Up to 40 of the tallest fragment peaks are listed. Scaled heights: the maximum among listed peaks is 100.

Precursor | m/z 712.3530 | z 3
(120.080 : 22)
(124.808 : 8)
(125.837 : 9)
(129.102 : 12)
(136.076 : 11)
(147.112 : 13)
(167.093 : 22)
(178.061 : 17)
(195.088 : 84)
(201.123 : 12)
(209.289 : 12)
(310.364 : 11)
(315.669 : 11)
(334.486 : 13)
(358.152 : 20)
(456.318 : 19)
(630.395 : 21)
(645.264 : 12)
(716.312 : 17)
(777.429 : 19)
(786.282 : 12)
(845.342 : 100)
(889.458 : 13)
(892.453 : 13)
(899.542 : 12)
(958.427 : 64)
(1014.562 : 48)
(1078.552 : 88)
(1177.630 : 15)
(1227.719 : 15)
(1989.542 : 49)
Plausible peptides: {"GHYTEGAELVDSVM[+15.9949]DVIRK": "very strong, 98%"}
Elemental formula: C91H147N25O32S
Calculated monoisotopic mass: 2134.0365 Da
Mass error: +0.3 ppm
Matched intensity: 68%
Bonds covered: 9 of 18
From protein: Tubulin beta chain (LOC113508948, A0A7E5X5Y1)
Residues whose order the peaks leave open: G1-H2, T4-G6, A7-E8, D11-V13, D15-R18
Fragment assignments:
(120.080 : 22) "none"
(124.808 : 8) "none"
(125.837 : 9) "none"
(129.102 : 12) "y1-H2O"
(136.076 : 11) "immonium Y"
(147.112 : 13) "y1"
(167.093 : 22) "a2"
(178.061 : 17) "none"
(195.088 : 84) "b2"
(201.123 : 12) "none"
(209.289 : 12) "none"
(310.364 : 11) "none"
(315.669 : 11) "none"
(334.486 : 13) "none"
(358.152 : 20) "b3"
(456.318 : 19) "none"
(630.395 : 21) "y5"
(645.264 : 12) "b6"
(716.312 : 17) "none"
(777.429 : 19) "y6"
(786.282 : 12) "none"
(845.342 : 100) "b8"
(889.458 : 13) "y16++"
(892.453 : 13) "none"
(899.542 : 12) "none"
(958.427 : 64) "b9"
(1014.562 : 48) "y9-CH4SO"
(1078.552 : 88) "y9"
(1177.630 : 15) "y10"
(1227.719 : 15) "none"
(1989.542 : 49) "none"

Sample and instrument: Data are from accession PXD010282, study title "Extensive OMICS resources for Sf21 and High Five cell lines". Species listed for the study: Spodoptera frugiperda and Trichoplusia ni. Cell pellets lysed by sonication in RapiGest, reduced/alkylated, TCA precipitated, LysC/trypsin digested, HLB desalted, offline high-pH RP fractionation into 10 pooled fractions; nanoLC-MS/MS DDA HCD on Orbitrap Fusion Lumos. Recorded for this sample: strain: High Five; material: cells; extract: tryptic peptides, high pH reversed-phase prefractionated; method: MaxQuant Andromeda peak list, HCD FTMS. Digestion of the proteins employed trypsin. Charge deconvolution was applied to those fragments whose charge was readable.